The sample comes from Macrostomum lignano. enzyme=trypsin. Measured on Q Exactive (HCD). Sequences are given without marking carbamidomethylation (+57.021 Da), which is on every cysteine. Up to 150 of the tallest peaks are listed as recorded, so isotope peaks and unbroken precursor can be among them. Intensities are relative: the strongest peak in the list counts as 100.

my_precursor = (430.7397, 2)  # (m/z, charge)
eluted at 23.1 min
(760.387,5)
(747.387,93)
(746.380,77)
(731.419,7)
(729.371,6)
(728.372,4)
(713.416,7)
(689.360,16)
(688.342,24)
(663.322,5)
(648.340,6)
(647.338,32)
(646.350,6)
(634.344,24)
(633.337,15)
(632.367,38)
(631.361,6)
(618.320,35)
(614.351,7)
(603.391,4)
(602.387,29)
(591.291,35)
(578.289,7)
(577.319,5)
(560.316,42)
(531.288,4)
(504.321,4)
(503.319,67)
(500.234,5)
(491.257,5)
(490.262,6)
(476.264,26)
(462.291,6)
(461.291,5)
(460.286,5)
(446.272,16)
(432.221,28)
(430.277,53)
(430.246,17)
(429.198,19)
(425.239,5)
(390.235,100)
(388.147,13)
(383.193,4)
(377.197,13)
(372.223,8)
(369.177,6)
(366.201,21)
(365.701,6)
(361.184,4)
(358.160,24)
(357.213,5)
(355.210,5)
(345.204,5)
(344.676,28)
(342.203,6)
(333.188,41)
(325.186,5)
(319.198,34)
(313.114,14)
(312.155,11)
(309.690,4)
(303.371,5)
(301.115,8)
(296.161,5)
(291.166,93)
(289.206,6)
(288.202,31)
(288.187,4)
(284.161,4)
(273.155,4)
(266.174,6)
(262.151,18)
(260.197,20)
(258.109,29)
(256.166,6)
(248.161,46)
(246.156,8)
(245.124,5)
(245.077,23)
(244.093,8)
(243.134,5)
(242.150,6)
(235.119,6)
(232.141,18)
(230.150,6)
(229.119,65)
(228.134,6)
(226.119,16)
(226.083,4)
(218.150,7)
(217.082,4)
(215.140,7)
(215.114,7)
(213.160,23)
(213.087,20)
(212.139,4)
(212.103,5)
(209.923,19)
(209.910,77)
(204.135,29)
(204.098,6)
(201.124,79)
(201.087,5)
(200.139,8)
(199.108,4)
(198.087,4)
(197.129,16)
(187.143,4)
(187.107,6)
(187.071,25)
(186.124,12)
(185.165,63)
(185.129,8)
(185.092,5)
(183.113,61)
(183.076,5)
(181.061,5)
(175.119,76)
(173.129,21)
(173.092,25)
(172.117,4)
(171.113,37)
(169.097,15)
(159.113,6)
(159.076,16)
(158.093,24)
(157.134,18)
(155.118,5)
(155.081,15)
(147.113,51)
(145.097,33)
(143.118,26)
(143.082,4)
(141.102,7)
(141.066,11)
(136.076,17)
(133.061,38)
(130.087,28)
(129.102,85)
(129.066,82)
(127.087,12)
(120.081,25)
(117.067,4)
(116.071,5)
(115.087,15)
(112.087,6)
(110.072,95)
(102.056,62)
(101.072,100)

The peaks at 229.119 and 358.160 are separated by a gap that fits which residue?
Taking the difference yields 129.041, in agreement with glutamate (E), residue mass 129.043.

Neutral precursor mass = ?
With 1.00728 as the proton mass, (m/z − 1.00728) × 2 = 859.465 Da.

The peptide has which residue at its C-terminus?
Lysine, written K.

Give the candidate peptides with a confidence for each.
LDEIAATK
Certainty: 99%
Alternatives: none found

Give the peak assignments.
  390.235 y_4
  747.387 y_7
  129.102 y_1-18
  201.124 a_2
  503.319 y_5
  229.119 b_2
  102.056 imm(E)
  147.113 y_1
  248.161 y_2
  632.367 y_6
  319.198 y_3
  130.087 y_1-17
  358.160 b_3
  429.198 DEIA internal
  372.223 y_4-18
  614.351 y_6-18
  187.107 y_4-17^2
  256.166 IAA internal
  230.150 y_2-18
  729.371 y_7-18
  357.213 IAAT internal
  504.321 y_5 isotope

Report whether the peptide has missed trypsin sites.
No missed cleavages.

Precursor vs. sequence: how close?
The computed m/z is 430.7398; the error is therefore -0.3 ppm.

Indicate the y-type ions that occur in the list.
y1, y2, y3, y4, y5, y6 and y7.